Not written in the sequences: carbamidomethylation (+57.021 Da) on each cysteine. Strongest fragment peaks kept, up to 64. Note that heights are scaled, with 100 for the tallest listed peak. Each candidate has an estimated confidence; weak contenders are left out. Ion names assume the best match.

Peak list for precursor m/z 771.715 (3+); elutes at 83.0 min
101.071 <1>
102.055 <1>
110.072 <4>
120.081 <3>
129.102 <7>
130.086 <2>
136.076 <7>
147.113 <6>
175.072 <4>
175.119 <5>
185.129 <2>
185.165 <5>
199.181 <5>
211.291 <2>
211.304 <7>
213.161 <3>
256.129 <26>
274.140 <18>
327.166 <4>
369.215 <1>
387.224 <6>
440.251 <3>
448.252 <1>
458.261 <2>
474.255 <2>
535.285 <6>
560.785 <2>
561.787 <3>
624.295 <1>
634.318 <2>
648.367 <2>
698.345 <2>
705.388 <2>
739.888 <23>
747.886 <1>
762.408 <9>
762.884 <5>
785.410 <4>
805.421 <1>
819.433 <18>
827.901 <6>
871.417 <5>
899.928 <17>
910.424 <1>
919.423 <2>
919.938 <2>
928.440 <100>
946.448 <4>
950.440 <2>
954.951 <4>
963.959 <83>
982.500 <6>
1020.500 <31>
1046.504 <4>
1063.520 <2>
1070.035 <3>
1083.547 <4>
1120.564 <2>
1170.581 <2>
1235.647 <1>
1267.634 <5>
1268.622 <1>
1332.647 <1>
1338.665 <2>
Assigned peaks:
136.08	Y immonium
175.07	b2
175.12	y1
185.13	internal LA
185.17	internal VL-28
213.16	internal VL
256.13	b3-18
274.14	b3
369.22	b4-18
387.22	b4
440.25	b5-18
448.25	y4
458.26	b5
535.29	y5
634.32	y13^2
648.37	y6
705.39	y7
747.89	y15^2
762.41	y8
819.43	y9
827.90	y16^2
871.42	y17^2
899.93	y18^2
928.44	y19^2
954.95	y20-18^2
963.96	y20^2
982.50	y10
1020.50	y21^2
1046.50	b11
1070.04	y22^2
1083.55	y11
1170.58	y12
1267.63	y13
1338.67	y14
Leading candidate: SSVLAGGSCRAPSTYGGGLSVSSR
Match probability: 99%
PTMs: only the fixed ones
Elemental formula: C94H157N31O35S
Theoretical neutral mass: 2312.1179 Da
Explained intensity: 79%
Bond coverage: 20 of 23
Protein match: Keratin, type I cytoskeletal 16 (KRT16, P08779)
Location: 32-55
Residues the ladder does not order: V21-S23

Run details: The sample was taken from Homo sapiens. Fragmentation method: HCD.